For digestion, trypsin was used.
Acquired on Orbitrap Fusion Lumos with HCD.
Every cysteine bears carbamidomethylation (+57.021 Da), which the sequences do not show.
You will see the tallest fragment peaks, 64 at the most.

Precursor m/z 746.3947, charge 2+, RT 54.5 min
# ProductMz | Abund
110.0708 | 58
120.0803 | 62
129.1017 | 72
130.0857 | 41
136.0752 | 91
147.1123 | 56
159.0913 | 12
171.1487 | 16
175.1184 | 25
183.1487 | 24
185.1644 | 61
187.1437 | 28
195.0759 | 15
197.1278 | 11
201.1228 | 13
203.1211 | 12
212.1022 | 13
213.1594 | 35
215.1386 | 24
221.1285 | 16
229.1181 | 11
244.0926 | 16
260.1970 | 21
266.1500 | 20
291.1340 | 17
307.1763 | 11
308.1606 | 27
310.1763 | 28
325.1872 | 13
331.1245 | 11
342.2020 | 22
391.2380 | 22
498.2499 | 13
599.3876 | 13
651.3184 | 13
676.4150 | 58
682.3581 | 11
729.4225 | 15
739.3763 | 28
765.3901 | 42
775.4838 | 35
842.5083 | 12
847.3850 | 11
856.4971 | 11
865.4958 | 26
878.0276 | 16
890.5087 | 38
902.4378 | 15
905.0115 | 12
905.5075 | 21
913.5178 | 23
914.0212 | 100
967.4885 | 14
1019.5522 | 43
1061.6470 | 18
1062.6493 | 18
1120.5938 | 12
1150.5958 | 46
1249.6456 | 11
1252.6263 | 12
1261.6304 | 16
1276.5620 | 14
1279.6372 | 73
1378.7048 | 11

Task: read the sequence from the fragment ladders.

Charge 2+ and m/z 746.3947 put the neutral mass of the precursor at 1490.775 Da.

Reading from the C-terminal end, the y series starts at water plus a proton (19.018):
y1 175.1184: +156.1006 = R
y? 676.4150: +501.2966 = a stretch of undetermined residues
y? 775.4838: +99.0688 = V
y? 890.5087: +115.0249 = D
y? 1019.5522: +129.0435 = E
y? 1150.5958: +131.0436 = M
y? 1279.6372: +129.0414 = E
y? 1378.7048: +99.0676 = V
Mass difference, last y ion to MH+: 113.08 = L/I

The b ions, taken from the N-terminus, build up from a proton (1.007):
b2 213.1594: +212.1521 = tentatively L/I + V, order unknown
b3 342.2020: +129.0426 = E

Partial sequence: LVEMEDV<501.2966>R. Read L as L or I.

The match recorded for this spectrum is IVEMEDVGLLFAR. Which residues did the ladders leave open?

GLLFA weighs 501.295, for the gap of 501.2966.
Whole peptide: calculated 1490.780 Da, measured 1490.775.

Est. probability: 90%
Peak identities:
mz,ion
120.0803,imm(F)
175.1184,y(1)
185.1644,a(2)
213.1594,b(2)
342.2020,b(3)
676.4150,y(6)
775.4838,y(7)
890.5087,y(8)
1019.5522,y(9)
1150.5958,y(10)
1261.6304,y(11)-H2O
1279.6372,y(11)
1378.7048,y(12)